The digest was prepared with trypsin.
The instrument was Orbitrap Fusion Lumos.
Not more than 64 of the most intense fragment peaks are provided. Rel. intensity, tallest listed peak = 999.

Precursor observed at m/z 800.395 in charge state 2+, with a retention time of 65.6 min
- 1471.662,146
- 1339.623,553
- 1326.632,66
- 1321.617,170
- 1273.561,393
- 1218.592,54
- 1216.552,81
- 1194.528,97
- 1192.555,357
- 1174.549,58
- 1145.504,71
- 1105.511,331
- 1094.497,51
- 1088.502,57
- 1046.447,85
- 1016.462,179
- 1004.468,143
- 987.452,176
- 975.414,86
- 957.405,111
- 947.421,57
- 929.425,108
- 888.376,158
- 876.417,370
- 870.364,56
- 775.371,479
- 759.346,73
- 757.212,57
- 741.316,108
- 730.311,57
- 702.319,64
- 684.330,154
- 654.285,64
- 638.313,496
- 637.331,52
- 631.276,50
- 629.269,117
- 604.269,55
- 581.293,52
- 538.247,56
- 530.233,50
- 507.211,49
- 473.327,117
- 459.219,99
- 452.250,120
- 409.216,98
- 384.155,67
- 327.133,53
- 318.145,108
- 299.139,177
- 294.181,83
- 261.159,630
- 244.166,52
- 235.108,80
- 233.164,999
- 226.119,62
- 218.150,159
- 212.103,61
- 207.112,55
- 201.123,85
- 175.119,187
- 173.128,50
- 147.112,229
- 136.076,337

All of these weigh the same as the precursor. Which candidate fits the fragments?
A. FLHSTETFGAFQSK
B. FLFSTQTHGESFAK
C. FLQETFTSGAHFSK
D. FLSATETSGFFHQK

B (FLFSTQTHGESFAK). b and y ion matches: 4 for A, 11 for B, 3 for C and 3 for D.

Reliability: near certain
Marked peaks:
147.112: y1 +K
218.150: y2 +A
452.250: y4 +SF
581.293: y5 +E
638.313: y6 +G
775.371: y7 +H
876.417: y8 +T
1004.468: y9 +Q
1192.555: y11 +ST
1339.623: y12 +F
261.159: b2 +FL
201.123: y2-NH3
987.452: y9-NH3
1088.502: y10-NH3
1174.549: y11-H2O
1321.617: y12-H2O
233.164: a2
207.112: FS-CO internal
235.108: FS internal